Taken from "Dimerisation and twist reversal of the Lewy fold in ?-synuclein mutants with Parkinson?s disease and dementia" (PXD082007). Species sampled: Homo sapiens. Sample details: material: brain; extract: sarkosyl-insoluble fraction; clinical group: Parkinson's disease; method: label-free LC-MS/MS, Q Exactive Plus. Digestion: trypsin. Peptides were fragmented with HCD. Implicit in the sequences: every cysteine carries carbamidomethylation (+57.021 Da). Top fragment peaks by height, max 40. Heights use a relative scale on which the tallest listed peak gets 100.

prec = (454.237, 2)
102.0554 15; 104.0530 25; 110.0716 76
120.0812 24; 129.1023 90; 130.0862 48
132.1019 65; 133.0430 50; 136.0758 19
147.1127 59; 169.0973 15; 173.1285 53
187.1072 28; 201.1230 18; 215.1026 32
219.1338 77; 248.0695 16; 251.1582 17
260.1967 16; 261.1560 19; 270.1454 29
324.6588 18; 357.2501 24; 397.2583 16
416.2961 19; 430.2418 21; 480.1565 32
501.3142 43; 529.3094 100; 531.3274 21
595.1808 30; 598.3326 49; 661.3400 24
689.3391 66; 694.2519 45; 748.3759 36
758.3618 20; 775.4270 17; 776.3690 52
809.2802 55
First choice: VRSSVCSL (prob. 99%)
PTMs: only the fixed ones; Elemental formula: C36H66N12O13S; Monoisotopic mass: 906.4593 Da; Explained intensity: 39%; Bonds covered: 4 of 7; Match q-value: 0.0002; Source protein: Laforin (EPM2A, O95278); Protein positions: 324-331; Protein's organism: Homo sapiens; Observed mass: 906.459 Da; Order taken from the database: V1-S4
Marked peaks:
132.10: y_1+ +L
219.13: y_2+ +S
430.24: b_4+
529.31: b_5+ +V
689.34: b_6+ +C
776.37: b_7+ +S
201.12: y_2-H2O+
758.36: b_7-H2O+
501.31: a_5+
661.34: a_6+
748.38: a_7+
133.04: immonium C(cam)